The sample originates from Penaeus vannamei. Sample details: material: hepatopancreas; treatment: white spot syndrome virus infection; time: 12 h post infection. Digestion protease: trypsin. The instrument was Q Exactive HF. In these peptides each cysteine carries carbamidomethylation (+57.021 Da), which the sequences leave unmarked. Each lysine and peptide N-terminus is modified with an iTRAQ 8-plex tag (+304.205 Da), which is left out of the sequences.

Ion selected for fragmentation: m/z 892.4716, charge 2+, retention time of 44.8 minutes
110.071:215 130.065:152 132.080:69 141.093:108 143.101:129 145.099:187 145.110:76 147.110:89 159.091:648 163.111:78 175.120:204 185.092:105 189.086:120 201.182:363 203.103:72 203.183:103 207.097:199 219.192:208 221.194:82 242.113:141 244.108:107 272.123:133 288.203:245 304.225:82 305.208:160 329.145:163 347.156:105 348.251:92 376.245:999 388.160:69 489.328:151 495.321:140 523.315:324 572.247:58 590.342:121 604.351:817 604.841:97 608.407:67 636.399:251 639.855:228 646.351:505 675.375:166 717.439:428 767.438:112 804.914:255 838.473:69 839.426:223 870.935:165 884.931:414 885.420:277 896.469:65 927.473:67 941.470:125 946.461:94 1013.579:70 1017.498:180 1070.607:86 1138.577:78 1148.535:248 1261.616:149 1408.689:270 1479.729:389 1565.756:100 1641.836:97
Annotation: y1 (175.120), y2 (288.203), y5 (646.351), y8 (946.461), y9 (1017.498), y10 (1148.535), y11 (1261.616), y12 (1408.689), b1 (376.245), b2 (523.315), b3 (636.399), b4 (767.438), b5 (838.473), b8 (1138.577), b11-NH3 (1479.729), a1 (348.251), a2 (495.321), a3 (608.407)
Candidate sequences:
1. AFLMANADTQELR (99%)
Chemical formula: C70[13C]7H126N21[15N]O24S
Theoretical neutral mass: 1782.9241 Da
Matched intensity: 36%
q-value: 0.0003
Source protein: 4F2 cell-surface antigen heavy chain (C7M84_018064, A0A3R7PZ26)
Measured neutral mass: 1782.929 Da
Residues whose order the peaks leave open: N6-D8, T9-E11